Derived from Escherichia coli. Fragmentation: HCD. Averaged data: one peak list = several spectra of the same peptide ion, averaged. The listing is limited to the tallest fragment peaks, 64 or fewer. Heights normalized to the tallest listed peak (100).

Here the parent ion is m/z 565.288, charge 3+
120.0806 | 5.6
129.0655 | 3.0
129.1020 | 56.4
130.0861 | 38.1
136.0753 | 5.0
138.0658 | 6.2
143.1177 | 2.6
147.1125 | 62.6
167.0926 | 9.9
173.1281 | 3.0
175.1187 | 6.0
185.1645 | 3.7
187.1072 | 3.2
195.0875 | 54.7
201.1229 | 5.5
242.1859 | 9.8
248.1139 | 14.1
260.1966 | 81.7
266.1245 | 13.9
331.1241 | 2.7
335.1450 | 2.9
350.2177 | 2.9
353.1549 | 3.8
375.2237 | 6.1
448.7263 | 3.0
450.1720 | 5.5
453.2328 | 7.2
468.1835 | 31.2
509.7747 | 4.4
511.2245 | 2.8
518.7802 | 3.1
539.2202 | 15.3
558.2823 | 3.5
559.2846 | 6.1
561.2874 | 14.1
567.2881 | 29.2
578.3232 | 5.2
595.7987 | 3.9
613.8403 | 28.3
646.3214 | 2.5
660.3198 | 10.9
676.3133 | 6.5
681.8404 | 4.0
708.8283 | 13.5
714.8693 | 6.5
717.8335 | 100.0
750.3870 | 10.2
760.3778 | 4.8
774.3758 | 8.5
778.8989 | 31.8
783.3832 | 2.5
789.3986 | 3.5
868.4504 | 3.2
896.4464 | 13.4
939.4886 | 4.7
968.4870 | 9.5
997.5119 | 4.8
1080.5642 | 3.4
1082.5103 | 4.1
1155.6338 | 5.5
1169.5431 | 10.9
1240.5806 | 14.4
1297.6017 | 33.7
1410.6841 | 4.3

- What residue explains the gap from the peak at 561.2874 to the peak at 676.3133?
  A difference of 115.0259 is observed; it matches asparagine (N) with deamidation, residue mass 115.0269.

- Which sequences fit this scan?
  HGASDAPLRLN(deam)GEDLK
Match probability: 99%

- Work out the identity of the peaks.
  147.1125 y1, 260.1966 y2, 375.2237 y3, 561.2874 y5, 676.3133 y6, 789.3986 y7, 1155.6338 y10, 578.3232 y10^2+, 613.8403 y11^2+, 714.8693 y13^2+, 750.3870 y14^2+, 778.8989 y15^2+, 195.0875 b2, 266.1245 b3, 353.1549 b4, 468.1835 b5, 539.2202 b6, 453.2328 b9^2+, 509.7747 b10^2+, 567.2881 b11^2+, 595.7987 b12^2+, 660.3198 b13^2+, 717.8335 b14^2+, 774.3758 b15^2+, 129.1020 y1-18, 130.0861 y1-17, 242.1859 y2-18, 248.1139 b3-18, 335.1450 b4-18, 450.1720 b5-18, 558.2823 b11-18^2+, 708.8283 b14-18^2+, 167.0926 a2, 511.2245 a6, 559.2846 precursor-18^3+, 129.0655 internal GA, 331.1241 internal GASD

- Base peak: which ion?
  For m/z 717.8335, the assignment is b14^2+: the first 14 residues (HGASDAPLRLNGED), charge 2+.

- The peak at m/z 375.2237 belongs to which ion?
  At m/z 375.2237: y3, corresponding to the last 3 residues (DLK), charge 1+.

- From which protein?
  Aminopeptidase N (pepN, P04825), residues 45 to 60.